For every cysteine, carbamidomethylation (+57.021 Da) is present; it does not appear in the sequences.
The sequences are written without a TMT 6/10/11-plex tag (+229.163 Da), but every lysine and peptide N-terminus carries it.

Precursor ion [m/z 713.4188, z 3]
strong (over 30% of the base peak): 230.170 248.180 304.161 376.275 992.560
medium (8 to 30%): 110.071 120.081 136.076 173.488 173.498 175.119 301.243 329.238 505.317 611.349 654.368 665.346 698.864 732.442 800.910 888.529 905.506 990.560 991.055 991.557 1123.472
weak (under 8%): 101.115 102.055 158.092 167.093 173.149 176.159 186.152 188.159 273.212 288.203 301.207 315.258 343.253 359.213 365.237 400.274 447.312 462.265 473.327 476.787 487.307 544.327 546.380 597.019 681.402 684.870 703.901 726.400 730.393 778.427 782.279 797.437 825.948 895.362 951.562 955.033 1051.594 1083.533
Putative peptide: VSAENKYGVGEGLK (99%)
Modified residues: only the fixed ones; Chemical formula: C87[13C]12H163N20[15N]3O28; Share of listed intensity explained: 31%; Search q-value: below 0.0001; Observed mass: 2137.235 Da; Order taken from the database: S2-A3, E4-N5, G10-E11, G12-L13
Assignments:
- 102.055: Imm-E
- 136.076: Imm-Y
- 230.170: whole tag
- 301.243: a1
- 329.238: b1
- 376.275: y1
- 487.307: b3
- 544.327: b6(2+)
- 546.380: y3
- 654.368: b8(2+)
- 703.901: b9(2+)
- 730.393: b5
- 732.442: y5
- 888.529: y7
- 905.506: y13(2+)
- 1051.594: y8

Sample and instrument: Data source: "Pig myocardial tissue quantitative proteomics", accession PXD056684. Sample organism: Sus scrofa domesticus. Recorded for this sample: strain: Large White; material: myocardial tissue. Digested with trypsin. Fragment spectra were generated by HCD and measured on Orbitrap Fusion.